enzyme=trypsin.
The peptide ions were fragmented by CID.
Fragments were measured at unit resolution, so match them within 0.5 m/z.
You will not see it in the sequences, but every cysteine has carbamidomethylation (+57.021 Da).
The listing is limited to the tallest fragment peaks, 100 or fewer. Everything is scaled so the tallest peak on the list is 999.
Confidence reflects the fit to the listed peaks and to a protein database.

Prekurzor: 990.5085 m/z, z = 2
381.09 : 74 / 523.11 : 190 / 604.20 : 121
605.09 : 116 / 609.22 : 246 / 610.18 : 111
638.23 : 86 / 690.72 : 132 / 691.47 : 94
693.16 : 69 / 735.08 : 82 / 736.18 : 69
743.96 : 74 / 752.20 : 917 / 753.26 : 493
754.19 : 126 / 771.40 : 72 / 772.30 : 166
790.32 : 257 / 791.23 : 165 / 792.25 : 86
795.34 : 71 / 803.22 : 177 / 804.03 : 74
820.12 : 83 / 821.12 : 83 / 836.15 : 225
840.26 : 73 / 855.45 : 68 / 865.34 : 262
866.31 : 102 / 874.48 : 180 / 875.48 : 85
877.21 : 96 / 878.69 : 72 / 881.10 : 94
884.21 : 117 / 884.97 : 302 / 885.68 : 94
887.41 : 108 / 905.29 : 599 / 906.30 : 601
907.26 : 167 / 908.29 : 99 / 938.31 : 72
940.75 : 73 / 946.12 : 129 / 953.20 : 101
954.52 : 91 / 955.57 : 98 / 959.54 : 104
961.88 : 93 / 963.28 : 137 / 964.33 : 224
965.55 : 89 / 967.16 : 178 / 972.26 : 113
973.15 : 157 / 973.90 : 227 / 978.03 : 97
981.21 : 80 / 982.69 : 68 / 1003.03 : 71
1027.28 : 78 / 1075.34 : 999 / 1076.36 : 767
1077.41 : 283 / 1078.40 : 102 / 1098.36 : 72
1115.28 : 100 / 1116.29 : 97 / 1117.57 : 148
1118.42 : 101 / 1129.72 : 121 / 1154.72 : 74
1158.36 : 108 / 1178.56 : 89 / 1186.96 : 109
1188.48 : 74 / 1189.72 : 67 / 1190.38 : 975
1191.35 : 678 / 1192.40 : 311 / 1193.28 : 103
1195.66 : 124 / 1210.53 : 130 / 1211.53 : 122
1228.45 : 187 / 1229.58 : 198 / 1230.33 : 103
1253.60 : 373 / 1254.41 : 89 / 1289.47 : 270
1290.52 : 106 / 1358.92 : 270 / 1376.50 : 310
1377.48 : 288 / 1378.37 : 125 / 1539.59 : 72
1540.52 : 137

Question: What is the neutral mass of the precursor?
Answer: First m/z − 1.00728, then × 2: 1979.002 Da.

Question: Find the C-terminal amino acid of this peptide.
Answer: Arginine (R).

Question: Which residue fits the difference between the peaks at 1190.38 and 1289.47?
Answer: The spacing of 99.09 matches valine (V), whose residue mass is 99.07.

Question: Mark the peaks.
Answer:
m/z 523.11: y4
m/z 638.23: y5 +D
m/z 752.20: y6 +N
m/z 865.34: y7 +I
m/z 1075.34: y9 +PL
m/z 1190.38: y10 +D
m/z 1289.47: y11 +V
m/z 1376.50: y12 +S
m/z 1539.59: y13 +Y
m/z 604.20: b5
m/z 790.32: b7 +SV
m/z 905.29: b8 +D
m/z 1228.45: b11 +PLI
m/z 772.30: b7-H2O
m/z 1210.53: b11-H2O
m/z 981.21: p-H2O^2+
m/z 753.26: y6 M+1
m/z 791.23: b7 M+1
m/z 866.31: y7 M+1
m/z 1076.36: y9 M+1
m/z 1191.35: y10 M+1
m/z 1211.53: b11-H2O M+1
m/z 1290.52: y11 M+1
m/z 1377.48: y12 M+1

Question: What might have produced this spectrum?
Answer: IVLDYSVDPLINDSNFR (prob. 99%)

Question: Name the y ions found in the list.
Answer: y4, y5, y6, y7, y9, y10, y11, y12 and y13.

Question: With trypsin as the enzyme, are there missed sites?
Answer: No, none.